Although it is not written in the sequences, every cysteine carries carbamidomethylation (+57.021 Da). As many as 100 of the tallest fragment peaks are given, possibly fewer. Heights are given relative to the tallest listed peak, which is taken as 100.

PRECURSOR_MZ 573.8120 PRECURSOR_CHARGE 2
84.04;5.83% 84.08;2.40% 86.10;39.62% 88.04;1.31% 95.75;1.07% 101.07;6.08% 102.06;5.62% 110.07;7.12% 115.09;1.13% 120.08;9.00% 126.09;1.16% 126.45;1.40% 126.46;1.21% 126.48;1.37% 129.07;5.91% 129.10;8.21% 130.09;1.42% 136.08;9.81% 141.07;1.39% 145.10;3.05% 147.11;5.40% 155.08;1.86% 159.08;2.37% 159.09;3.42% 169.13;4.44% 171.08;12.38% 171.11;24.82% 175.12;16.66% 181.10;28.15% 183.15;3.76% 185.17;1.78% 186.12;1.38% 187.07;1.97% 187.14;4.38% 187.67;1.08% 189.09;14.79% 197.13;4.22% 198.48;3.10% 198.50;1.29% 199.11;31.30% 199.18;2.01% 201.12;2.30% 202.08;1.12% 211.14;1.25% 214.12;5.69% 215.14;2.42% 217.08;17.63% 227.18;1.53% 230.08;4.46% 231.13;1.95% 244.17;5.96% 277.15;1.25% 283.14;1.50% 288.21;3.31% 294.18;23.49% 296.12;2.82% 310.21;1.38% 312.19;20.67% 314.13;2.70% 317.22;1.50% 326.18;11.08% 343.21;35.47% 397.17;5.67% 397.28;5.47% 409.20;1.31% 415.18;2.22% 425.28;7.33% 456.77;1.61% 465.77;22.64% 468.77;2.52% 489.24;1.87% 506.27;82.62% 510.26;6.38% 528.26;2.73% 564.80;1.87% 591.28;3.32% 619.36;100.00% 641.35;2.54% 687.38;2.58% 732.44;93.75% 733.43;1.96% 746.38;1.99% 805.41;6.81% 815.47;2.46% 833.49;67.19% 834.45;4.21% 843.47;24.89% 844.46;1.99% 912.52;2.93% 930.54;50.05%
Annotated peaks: 175.12 is y1, 343.21 is y3, 506.27 is y4, 619.36 is y5, 732.44 is y6, 833.49 is y7, 930.54 is y8, 465.77 is y8++, 217.08 is b2, 314.13 is b3, 415.18 is b4, 528.26 is b5, 641.35 is b6, 326.18 is y3-NH3, 489.24 is y4-NH3, 456.77 is y8-H2O++, 296.12 is b3-H2O, 397.17 is b4-H2O, 510.26 is b5-H2O, 189.09 is a2, 564.80 is precursor-H2O++, 171.11 is internal PT-CO, 181.10 is internal PT-H2O, 187.14 is internal TL-CO, 197.13 is internal TL-H2O, 199.11 is internal PT, 199.18 is internal LL-CO, 215.14 is internal TL, 227.18 is internal LL, 277.15 is internal LY, 294.18 is internal PTL-H2O, 312.19 is internal PTL, 425.28 is internal PTLL, 86.10 is imm L/I, 88.04 is imm D, 136.08 is imm Y
Shortlist: {"TDPTLLYPAR": 0.99}
Modified residues: none
Chemical formula: C52H83N13O16
Mass error: +1.2 ppm
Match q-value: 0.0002
Protein match: Uncharacterized protein (SMACR_01511, A0A8S8ZJU7)
Species: Sordaria macrospora
Measured neutral mass: 1145.609 Da
Specificity: one end was not made by the enzyme

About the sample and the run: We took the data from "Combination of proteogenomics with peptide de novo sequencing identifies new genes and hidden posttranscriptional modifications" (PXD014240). Species: Sordaria macrospora. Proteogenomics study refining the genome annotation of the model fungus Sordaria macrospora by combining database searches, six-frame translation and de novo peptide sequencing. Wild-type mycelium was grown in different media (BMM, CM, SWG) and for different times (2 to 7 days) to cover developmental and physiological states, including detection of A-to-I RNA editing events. Recorded for this sample: strain: R19027 (wild type); genotype: wild type; genome: PRJNA391581; material: mycelium; time: 7 days; medium: BMM liquid medium; method: trypsin digestion, pH 8. Peptides were generated by digestion with trypsin.